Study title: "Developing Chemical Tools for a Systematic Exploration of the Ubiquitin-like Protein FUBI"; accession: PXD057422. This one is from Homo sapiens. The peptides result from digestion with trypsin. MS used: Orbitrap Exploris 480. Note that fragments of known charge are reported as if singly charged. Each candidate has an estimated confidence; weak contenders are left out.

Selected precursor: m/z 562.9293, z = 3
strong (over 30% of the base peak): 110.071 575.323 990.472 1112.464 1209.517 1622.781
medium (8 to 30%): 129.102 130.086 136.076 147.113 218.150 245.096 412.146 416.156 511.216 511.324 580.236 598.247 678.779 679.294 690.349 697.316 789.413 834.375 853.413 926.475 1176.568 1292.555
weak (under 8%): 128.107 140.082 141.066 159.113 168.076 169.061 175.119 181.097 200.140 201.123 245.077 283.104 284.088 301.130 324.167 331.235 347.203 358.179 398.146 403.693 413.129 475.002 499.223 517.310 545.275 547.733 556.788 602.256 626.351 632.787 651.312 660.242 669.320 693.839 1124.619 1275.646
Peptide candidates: {"QGDE[Dehydrated]VSVHYDPM[Oxidation]IAK": 0.45, "QGDEVS[Dehydrated]VHYDPM[Oxidation]IAK": 0.20}
Labelled peaks for the first candidate: 110.071 (imm H) | 129.102 (y1-H2O) | 130.086 (y1-NH3) | 136.076 (imm Y) | 147.113 (y1) | 168.076 (b2-H2O) | 169.061 (b2-NH3) | 200.140 (y2-H2O) | 201.123 (y2-NH3) | 218.150 (y2) | 245.096 (PM[Oxidation] internal) | 283.104 (b3-H2O) | 284.088 (b3-NH3) | 301.130 (HY internal) | 324.167 (SVH internal) | 331.235 (y3) | 358.179 (PM[Oxidation]I internal) | 412.146 (b4) | 416.156 (HYD internal) | 499.223 (b9²⁺) | 511.216 (b5) | 511.324 (y5-CH4SO) | 545.275 (y9²⁺) | 547.733 (b10-H2O²⁺) | 575.323 (y5) | 580.236 (b6-H2O) | 598.247 (b6) | 626.351 (y6-CH4SO) | 669.320 (a7) | 678.779 (b12²⁺) | 690.349 (y6) | 693.839 (y12²⁺) | 697.316 (b7) | 789.413 (y7-CH4SO) | 834.375 (b8) | 853.413 (y7) | 926.475 (y8-CH4SO) | 990.472 (y8) | 1112.464 (b10) | 1176.568 (y10) | 1209.517 (b11) | 1275.646 (y11) | 1292.555 (b12-CH4SO)